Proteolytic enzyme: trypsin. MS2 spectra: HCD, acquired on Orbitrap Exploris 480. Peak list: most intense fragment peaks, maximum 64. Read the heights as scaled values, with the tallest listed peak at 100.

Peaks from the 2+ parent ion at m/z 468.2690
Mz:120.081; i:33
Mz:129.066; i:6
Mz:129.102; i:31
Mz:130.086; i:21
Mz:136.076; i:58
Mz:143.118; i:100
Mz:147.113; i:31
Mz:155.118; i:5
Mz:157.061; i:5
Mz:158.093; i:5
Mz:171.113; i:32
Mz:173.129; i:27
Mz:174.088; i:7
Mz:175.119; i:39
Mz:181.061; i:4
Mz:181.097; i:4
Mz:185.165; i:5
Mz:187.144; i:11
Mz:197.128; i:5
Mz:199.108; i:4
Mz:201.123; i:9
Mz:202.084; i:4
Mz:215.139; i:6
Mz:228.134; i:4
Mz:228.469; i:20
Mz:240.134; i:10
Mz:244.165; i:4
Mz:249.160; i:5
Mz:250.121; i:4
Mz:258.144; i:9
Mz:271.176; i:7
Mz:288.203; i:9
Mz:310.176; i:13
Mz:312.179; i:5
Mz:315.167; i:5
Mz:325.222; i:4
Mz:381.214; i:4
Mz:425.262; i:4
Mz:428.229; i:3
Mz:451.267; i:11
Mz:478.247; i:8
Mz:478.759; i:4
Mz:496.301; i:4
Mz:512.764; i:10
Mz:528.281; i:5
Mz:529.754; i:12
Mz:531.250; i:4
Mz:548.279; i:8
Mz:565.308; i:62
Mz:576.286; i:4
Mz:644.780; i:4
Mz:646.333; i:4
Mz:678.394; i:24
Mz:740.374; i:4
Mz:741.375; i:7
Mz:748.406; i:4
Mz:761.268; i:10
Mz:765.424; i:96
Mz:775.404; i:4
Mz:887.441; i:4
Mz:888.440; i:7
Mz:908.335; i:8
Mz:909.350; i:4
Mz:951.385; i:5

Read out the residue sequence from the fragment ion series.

A neutral mass of 934.523 Da follows from the precursor at m/z 468.2690 with charge 2+.

y series | from C-terminus | start H2O + H+ (19.018):
y1 175.119: +156.101 = R
y2 288.203: +113.084 = L/I
y3 451.267: +163.064 = Y
y4 565.308: +114.041 = N
y5 678.394: +113.086 = L/I
y6 765.424: +87.030 = S
Delta mass, final y ion to intact peptide (MH+): 170.11 = a gap (could be A + V, or G + L/I, in either order)

Stepping through the b ions from the N-terminus, beginning from a proton (1.007):
b2 171.113: +170.106 = a gap (could be A + V, or G + L/I, in either order)
b3 258.144: +87.031 = S

These singly charged ions give only part of the sequence: [170.106]SLNYLR. I and L are not distinguished.

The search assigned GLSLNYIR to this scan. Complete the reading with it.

GL accounts for the 170.106 gap (calc. 170.106).
The whole peptide comes to 934.524 Da, against 934.523 measured.

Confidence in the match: 0.99
Assignments:
143.12  a2
765.42  y6
565.31  y4
136.08  Imm-Y
175.12  y1
171.11  b2
173.13  LS-CO internal
678.39  y5
451.27  y3
240.13  b3-H2O
258.14  b3
288.20  y2
201.12  LS internal
548.28  y4-NH3
271.18  y2-NH3
158.09  y1-NH3
315.17  SLN internal
228.13  LN internal